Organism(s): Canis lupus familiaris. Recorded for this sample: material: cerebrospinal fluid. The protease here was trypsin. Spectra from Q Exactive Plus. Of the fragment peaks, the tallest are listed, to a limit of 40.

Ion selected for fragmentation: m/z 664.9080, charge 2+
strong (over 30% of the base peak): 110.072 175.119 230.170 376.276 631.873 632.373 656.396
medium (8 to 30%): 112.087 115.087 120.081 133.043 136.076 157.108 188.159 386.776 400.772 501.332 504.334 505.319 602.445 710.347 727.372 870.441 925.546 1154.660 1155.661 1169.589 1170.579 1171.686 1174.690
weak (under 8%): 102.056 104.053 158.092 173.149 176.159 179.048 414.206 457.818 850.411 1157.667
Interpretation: RQEALELIK[TMT6plex]
Conf.: 0.50
Lower-ranked matches: none in contention
Measured neutral mass: 1327.801 Da
Fragment ions:
immonium E 102.06
immonium R-NH3 112.09
tag ion 230.17
y1 376.28
b3 414.21
y3 602.45
precursor-NH3++ 656.40
b6-NH3 710.35
b6 727.37
y8-NH3 1155.66